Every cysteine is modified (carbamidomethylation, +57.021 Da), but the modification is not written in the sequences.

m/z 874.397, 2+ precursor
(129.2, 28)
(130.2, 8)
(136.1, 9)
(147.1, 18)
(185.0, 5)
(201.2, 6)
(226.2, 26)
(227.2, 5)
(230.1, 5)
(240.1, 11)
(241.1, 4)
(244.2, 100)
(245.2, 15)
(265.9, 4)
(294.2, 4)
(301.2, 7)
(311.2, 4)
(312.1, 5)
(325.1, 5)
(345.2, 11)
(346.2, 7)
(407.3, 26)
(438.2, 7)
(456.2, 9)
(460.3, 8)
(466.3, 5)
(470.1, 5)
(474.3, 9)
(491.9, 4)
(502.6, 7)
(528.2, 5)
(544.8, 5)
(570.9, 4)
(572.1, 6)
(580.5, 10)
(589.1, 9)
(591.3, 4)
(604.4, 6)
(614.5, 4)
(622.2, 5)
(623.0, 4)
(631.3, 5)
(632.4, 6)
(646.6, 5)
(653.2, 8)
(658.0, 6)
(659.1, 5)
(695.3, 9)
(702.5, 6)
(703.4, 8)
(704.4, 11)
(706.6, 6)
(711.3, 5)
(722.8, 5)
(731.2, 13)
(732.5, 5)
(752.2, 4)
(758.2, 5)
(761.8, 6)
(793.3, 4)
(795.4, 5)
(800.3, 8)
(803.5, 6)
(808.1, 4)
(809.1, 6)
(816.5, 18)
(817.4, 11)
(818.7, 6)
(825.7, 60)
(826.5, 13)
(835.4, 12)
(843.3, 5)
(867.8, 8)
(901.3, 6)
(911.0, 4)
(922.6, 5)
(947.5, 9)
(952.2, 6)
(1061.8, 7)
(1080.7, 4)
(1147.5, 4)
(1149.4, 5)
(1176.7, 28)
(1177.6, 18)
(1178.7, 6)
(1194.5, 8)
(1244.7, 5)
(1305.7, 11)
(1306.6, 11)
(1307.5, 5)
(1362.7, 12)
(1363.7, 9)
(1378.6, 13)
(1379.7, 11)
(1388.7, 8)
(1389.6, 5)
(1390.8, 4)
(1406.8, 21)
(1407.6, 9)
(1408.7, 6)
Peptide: YSRPQVS[Phospho]FNDETPK, high
Mods: phosphorylation on S7
Calculated monoisotopic mass: 1746.7614 Da
Cleavages seen: 8 of 13
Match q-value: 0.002
From protein: Phospholipid-transporting ATPase DNF1 (DNF1, P32660)
Protein positions: 47-60
Precursor neutral mass: 1746.779 Da
What each peak is: y2 = 244.2; precursor-H3PO4(2+) = 825.7; b10-H3PO4 = 1176.7; y1-H2O = 129.2; b3 = 407.3; y2-H2O = 226.2; b12-H3PO4 = 1406.8; y1 = 147.1; b10-H3PO4 M+1 = 1177.6; b6 = 731.2; b11-H3PO4 = 1305.7; b11-H3PO4 M+1 = 1306.6; y3 = 345.2; b9(2+) = 580.5; y4-H2O = 456.2; b12-H3PO4 M+1 = 1407.6; y5 = 589.1; b8-H3PO4 = 947.5; y4 = 474.3; b7-H3PO4 = 800.3; y8-H3PO4(2+) = 460.3; y6 or a6 = 703.4; a5 = 604.4; b5 = 632.4

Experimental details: The sample was obtained from Saccharomyces cerevisiae. Enzyme used for proteolysis: trypsin. These spectra were measured on Orbitrap Fusion Lumos. Fragment masses are of low resolution, good to about 0.5 m/z.